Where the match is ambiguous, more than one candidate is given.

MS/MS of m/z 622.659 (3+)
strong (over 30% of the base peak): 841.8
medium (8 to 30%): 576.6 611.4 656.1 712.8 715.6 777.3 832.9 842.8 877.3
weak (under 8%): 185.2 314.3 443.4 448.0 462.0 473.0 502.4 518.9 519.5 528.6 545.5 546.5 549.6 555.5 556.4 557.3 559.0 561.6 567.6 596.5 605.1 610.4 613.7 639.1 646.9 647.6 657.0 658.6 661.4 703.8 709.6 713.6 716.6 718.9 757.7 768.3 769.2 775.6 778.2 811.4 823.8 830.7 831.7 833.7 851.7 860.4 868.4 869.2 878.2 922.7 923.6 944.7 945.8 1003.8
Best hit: LAEELGHTANN[Deamidated]GLDIAVK
Match confidence: 95%
Elemental formula: C80H132N22O29
Precursor neutral mass: 1864.955 Da
Fragment matches: 443.4 = b4 | 462.0 = b9^2 | 473.0 = y9^2 | 545.5 = y5 | 546.5 = y5 isotope | 576.6 = b11^2 | 605.1 = b12^2 | 656.1 = y13^2 | 658.6 = y6 | 712.8 = y14^2 | 715.6 = y7 | 716.6 = y7 isotope | 777.3 = y15^2 | 830.7 = y8 | 831.7 = y8 isotope | 832.9 = y16-H2O^2 or y16-NH3^2 | 841.8 = y16^2 | 877.3 = y17^2 | 922.7 = b9 | 923.6 = b9 isotope | 944.7 = y9 | 945.8 = y9 isotope

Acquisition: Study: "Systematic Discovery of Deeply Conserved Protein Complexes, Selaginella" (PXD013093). Source species: Selaginella moellendorffii. The sample: run type: fraction series; material: green tissue; extract: native protein extract, size exclusion chromatography; fraction: SEC fraction 26. Digestion: trypsin. Source instrument: Orbitrap Fusion Lumos. Low-resolution MS/MS; allow 0.5 m/z on fragment masses.